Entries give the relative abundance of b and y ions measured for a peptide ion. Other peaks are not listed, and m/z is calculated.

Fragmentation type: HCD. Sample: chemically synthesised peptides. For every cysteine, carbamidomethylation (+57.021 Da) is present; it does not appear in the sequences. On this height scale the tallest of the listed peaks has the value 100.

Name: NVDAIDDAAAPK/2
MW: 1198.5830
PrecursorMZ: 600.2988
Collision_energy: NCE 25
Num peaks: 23
147.113 3 y1
214.119 36 b2
244.166 30 y2
315.203 13 y3
329.146 49 b3
386.240 3 y4
400.183 32 b4
400.711 1 y8++
457.277 4 y5
493.743 1 y10++
513.267 7 b5
543.277 5 y11++
572.304 9 y6
628.294 3 b6
687.331 57 y7
743.321 5 b7
800.415 53 y8
814.358 2 b8
871.452 49 y9
885.395 5 b9
956.432 7 b10
986.479 100 y10
1085.547 1 y11

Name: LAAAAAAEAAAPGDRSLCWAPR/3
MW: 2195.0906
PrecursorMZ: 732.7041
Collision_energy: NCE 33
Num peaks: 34
175.119 7 y1
185.128 100 b2
256.166 94 b3
272.172 11 y2
327.203 44 b4
343.209 5 y3
398.240 29 b5
469.277 15 b6
523.272 32 y8++
529.288 3 y4
540.314 4 b7
580.785 1 y9++
609.296 2 y10++
654.339 1 b15++
657.822 30 y11++
669.357 3 b8
689.319 2 y5
693.341 22 y12++
728.859 33 y13++
740.394 2 b9
764.378 57 y14++
802.403 1 y6
811.431 1 b10
828.899 54 y15++
864.418 81 y16++
889.435 3 y7
899.936 84 y17++
927.452 1 b19++
935.455 63 y18++
970.973 31 y19++
1006.492 37 y20++
1042.010 10 y21++
1045.536 3 y8
1314.637 1 y11

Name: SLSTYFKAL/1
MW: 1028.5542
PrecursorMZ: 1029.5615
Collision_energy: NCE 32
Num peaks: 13
201.123 55 b2
203.139 4 y2
288.155 17 b3
331.234 84 y3
389.203 23 b4
478.302 54 y4
552.266 32 b5
641.366 15 y5
699.335 12 b6
742.413 6 y6
827.430 8 b7
829.445 11 y7
898.467 100 b8

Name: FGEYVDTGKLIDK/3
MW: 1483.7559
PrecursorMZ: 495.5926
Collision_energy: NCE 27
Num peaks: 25
147.113 8 y1
205.097 26 b2
262.140 10 y2
308.705 1 y5++
334.140 11 b3
337.216 1 y6++
375.224 4 y3
387.740 16 y7++
445.253 9 y8++
488.308 6 y4
494.787 19 y9++
497.203 3 b4
555.777 1 b10++
576.319 40 y10++
596.271 1 b5
616.403 1 y5
640.840 28 y11++
669.351 100 y12++
673.424 7 y6
711.298 2 b6
774.472 8 y7
889.499 23 y8
988.567 8 y9
1110.547 1 b10
1151.631 3 y10

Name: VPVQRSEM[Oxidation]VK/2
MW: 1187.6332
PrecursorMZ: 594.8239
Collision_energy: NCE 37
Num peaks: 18
147.113 33 y1
197.128 24 b2
246.181 10 y2
296.197 3 b3
393.217 3 y3
398.719 5 b7++
472.237 13 b8++
496.763 6 y8++
545.290 100 y9++
580.357 3 b5
609.291 4 y5
765.392 3 y6
796.431 17 b7
893.451 10 y7
943.467 18 b8
992.519 13 y8
1042.535 6 b9
1089.572 14 y9

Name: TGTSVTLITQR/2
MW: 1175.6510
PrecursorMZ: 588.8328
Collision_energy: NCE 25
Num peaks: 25
159.076 11 b2
175.119 5 y1
260.124 16 b3
303.178 7 y2
315.700 1 y5++
347.156 6 b4
366.224 1 y6++
404.225 37 y3
415.758 2 y7++
446.225 10 b5
459.274 1 y8++
509.798 6 y9++
517.309 39 y4
538.309 1 y10++
547.272 4 b6
630.393 29 y5
660.356 4 b7
731.441 100 y6
773.440 3 b8
830.509 22 y7
874.488 1 b9
917.541 25 y8
1002.547 1 b10
1018.589 5 y9
1075.611 1 y10

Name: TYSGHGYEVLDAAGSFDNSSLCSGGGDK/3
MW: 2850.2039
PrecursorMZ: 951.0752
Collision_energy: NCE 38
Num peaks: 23
147.113 28 y1
262.140 8 y2
265.118 11 b2
319.161 21 y3
376.183 37 y4
433.204 76 y5
497.717 9 b9++
520.236 100 y6
546.231 33 b5
603.252 31 b6
611.772 16 b11++
680.267 97 y7
766.315 26 b7
793.351 47 y8
880.383 48 y9
895.358 97 b8
967.415 49 y10
994.427 75 b9
1081.458 29 y11
1107.510 14 b10
1196.485 25 y12
1222.537 44 b11
1343.553 13 y13

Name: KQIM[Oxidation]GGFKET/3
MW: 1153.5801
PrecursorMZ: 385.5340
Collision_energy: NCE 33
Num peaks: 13
120.066 36 y1
249.108 2 y2
257.161 11 b2
259.144 14 b4++
262.639 3 y4++
287.655 2 b5++
370.245 100 b3
377.203 22 y3
524.271 10 y4
574.302 4 b5
581.293 3 y5
638.314 13 y6
778.392 1 b7